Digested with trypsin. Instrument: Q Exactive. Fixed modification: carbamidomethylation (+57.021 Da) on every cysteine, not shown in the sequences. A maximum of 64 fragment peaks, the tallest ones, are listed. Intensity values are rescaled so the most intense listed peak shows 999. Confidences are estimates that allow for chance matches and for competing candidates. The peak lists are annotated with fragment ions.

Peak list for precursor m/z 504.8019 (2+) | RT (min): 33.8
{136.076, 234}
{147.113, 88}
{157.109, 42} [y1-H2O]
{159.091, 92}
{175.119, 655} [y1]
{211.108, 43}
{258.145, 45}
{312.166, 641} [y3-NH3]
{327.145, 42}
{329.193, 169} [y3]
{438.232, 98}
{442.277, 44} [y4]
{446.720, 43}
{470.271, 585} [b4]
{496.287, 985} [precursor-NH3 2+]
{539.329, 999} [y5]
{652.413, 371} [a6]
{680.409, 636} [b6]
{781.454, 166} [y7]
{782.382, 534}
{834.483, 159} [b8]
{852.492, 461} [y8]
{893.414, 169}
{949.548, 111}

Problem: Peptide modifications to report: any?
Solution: Yes, this peptide has deamidation on Q4.

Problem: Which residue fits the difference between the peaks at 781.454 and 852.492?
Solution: The match is alanine (A): gap 71.038, residue mass 71.037.

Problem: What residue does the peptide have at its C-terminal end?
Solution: R, arginine.

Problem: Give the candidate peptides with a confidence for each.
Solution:
  RALQ(+0.98)PLPGR (98%)